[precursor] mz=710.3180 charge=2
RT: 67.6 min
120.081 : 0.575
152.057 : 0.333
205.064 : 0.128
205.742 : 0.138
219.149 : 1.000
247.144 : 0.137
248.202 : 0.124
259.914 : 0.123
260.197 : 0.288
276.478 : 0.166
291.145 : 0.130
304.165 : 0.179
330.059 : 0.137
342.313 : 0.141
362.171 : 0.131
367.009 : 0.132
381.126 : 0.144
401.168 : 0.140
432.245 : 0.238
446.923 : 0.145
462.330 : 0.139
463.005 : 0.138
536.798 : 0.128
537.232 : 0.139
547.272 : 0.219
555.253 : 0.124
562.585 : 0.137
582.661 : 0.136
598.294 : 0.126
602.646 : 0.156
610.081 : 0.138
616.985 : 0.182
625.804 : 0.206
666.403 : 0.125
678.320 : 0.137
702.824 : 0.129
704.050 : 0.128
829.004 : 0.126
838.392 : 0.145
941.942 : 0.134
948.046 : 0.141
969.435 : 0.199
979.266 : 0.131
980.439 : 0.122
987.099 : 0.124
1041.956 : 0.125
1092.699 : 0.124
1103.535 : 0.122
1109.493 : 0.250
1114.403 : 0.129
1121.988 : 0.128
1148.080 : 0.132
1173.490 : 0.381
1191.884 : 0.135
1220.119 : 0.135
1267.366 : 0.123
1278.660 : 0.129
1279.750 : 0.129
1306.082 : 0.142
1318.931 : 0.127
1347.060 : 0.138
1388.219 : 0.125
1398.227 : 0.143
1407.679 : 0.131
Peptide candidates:
  FVGM(ox)MQYDGDLK: 90%
  FVGMM(ox)QYDGDLK: 10%
Elemental formula: C62H94N14O20S2; Matched intensity: 35%; Bonds covered: 7 of 11
Fragment annotation, taking the likeliest candidate: 260.197 [y2] | 432.245 [y4] | 547.272 [y5] | 838.392 [y7] | 969.435 [y8] | 1173.490 [y10] | 247.144 [b2] | 304.165 [b3] | 1109.493 [y10-64] | 219.149 [a2] | 678.320 [prec-64(2+)] | 401.168 [int. DGDL] | 120.081 [immonium F]

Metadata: Sample: Chlamydomonas reinhardtii. Experimental condition: material: soluble secretome of mating gametes; extract: SDS-PAGE gel slice, tryptic digest. Peptides were generated by digestion with trypsin. Instrument | Orbitrap Fusion.